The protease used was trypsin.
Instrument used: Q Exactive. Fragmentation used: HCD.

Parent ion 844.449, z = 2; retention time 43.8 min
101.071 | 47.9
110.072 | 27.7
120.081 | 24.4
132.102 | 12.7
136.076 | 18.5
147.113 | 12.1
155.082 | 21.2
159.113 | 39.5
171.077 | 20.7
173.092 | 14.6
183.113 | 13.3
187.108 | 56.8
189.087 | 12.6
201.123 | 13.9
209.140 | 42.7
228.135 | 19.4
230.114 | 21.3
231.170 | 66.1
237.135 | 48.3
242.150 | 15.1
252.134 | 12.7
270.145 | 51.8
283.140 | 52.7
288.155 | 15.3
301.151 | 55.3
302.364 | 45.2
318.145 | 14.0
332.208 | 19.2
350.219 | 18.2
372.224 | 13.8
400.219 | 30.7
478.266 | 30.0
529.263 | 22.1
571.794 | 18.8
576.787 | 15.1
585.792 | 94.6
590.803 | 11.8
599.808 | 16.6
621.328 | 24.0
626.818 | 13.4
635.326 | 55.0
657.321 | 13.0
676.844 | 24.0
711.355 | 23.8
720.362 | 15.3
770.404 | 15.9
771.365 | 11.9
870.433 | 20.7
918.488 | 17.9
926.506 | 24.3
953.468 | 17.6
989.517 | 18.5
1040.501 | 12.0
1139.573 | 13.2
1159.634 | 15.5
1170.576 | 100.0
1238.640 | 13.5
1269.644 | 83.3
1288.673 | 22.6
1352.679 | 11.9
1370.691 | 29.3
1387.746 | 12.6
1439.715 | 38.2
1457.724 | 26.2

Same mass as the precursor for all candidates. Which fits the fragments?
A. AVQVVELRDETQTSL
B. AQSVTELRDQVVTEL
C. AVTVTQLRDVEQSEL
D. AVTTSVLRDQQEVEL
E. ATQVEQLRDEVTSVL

ATQVEQLRDEVTSVL (E).

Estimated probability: 99%
Matched peaks: 1170.576: b10; 585.792: b10^2+; 1269.644: b11; 231.170: y2; 187.108: internal SV; 301.151: b3; 635.326: b11^2+; 283.140: b3-H2O; 270.145: internal VTS-H2O; 101.071: Imm-Q; 159.113: internal SV-CO; 1439.715: b13-H2O; 400.219: b4; 1370.691: b12; 1457.724: b13; 926.506: b8; 676.844: b12-H2O^2+; 1288.673: y11; 529.263: b5; 230.114: internal TQ; 155.082: b2-H2O; 171.077: internal TS-H2O; 228.135: internal QV; 918.488: y8; 770.404: b7; 1159.634: y10; 288.155: internal VTS; 720.362: b13-H2O^2+; 576.787: b10-H2O^2+; 242.150: internal QL; 173.092: b2; 201.123: internal VT; 372.224: a4; 626.818: b11-NH3^2+; 183.113: internal VT-H2O; 657.321: b6; 132.102: y1; 189.087: internal TS; 1387.746: y12; 1352.679: b12-H2O